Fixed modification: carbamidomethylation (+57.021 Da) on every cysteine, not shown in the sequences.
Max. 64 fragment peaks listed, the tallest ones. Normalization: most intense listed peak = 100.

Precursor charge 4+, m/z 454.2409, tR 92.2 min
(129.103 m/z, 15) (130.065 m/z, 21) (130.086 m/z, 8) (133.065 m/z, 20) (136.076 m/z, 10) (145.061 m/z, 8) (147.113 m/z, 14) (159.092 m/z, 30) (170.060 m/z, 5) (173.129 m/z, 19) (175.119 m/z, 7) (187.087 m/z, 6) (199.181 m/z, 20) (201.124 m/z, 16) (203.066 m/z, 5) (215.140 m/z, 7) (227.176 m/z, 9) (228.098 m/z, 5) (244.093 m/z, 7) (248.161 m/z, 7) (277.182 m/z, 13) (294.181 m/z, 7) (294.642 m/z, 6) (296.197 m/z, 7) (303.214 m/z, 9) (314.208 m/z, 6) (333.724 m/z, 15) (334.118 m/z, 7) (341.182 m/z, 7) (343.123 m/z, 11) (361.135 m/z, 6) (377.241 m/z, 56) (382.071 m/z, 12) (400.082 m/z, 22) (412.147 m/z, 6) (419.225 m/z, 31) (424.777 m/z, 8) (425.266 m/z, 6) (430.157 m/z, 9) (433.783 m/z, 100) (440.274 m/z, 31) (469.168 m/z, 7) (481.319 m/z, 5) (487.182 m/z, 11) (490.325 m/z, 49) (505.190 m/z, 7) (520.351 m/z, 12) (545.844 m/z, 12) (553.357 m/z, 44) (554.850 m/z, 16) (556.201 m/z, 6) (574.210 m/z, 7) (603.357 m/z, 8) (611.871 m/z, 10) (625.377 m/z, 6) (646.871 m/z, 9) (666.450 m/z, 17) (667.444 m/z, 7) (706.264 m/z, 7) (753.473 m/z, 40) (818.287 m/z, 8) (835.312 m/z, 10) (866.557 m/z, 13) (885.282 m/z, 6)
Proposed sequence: SN[Deamidated]GTSGSNELLSILHRK [confident]
Modifications: deamidation on N2
Formula: C75H128N24O28
Mass error: +0.8 ppm
Explained intensity: 70%
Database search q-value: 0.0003
Protein: m7GpppN-mRNA hydrolase (DCP2, P53550)
Protein positions: 954-970
Protein's organism: Saccharomyces cerevisiae
Order not shown by the fragments: S1-N2, G3-T4, S5-G6
Peak labels: 129.103 = y1-H2O, 130.086 = y1-NH3, 145.061 = internal SG, 147.113 = y1, 173.129 = internal LS-CO, 199.181 = internal LL-CO, 201.124 = internal LS, 203.066 = b2, 227.176 = internal LL, 244.093 = internal NE, 277.182 = y4(2+), 296.197 = internal LLS-H2O, 303.214 = y2, 314.208 = internal LLS, 333.724 = y5(2+), 343.123 = b4-H2O, 361.135 = b4, 377.241 = y6(2+), 424.777 = y7-H2O(2+), 425.266 = y7-NH3(2+), 430.157 = b5-H2O, 433.783 = y7(2+), 440.274 = y3, 481.319 = y8-H2O(2+), 487.182 = b6-H2O, 490.325 = y8(2+), 505.190 = b6, 545.844 = y9-H2O(2+), 553.357 = y4, 554.850 = y9(2+), 574.210 = b7-H2O, 603.357 = y10-NH3(2+), 611.871 = y10(2+), 646.871 = y11-NH3(2+), 706.264 = b8, 753.473 = y6, 818.287 = b9-NH3, 835.312 = b9, 866.557 = y7

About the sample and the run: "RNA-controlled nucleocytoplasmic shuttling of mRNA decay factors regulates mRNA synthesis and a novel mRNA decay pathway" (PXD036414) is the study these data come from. Organism: Saccharomyces cerevisiae. Experimental condition: treatment: anti-FLAG pull-down (bait Xrn1-FLAG); extract: SDS-PAGE in-gel tryptic digest. enzyme=trypsin. Fragmentation was carried out by HCD, with Q Exactive as the instrument.